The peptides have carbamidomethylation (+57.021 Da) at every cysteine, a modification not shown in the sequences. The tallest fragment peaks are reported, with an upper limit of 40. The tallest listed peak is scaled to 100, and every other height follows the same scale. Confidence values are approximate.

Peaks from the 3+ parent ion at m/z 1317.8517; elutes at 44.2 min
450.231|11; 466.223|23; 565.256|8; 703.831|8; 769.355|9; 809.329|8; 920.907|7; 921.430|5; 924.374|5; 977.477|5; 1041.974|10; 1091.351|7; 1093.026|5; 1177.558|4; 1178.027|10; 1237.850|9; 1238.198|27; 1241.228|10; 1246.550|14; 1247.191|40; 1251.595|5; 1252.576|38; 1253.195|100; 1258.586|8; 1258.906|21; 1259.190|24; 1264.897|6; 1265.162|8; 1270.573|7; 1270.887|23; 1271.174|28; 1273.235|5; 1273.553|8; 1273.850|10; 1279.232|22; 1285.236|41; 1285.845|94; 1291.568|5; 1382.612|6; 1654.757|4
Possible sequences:
1. RREPGGYDSSSTLMSSELETTS(ph)FFDS(ph)DEDDSTSR (0.40)
2. RREPGGYDSSSTLMSSELET(ph)TSFFDS(ph)DEDDSTSR (0.25)
3. RREPGGYDSSSTLMSSELETT(ph)SFFDS(ph)DEDDSTSR (0.20)
4. anything else (0.15)
Protein match: Segment polarity protein dishevelled homolog DVL-3 (DVL3, Q92997) | Residues: 167-200 | Species: Homo sapiens | Measured neutral mass: 3950.533 Da
Ion assignments, taking the likeliest candidate: 466.223 = b8++, 450.231 = y4, 1041.974 = b19++, 769.355 = b14++, 703.831 = b13++, 565.256 = y5, 809.329 = y7, 1091.351 = y9, 920.907 = b17++

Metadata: This sample is of Homo sapiens origin. Protease for the digest: trypsin. Peptides were fragmented with HCD and the spectra were recorded on LTQ Orbitrap Elite.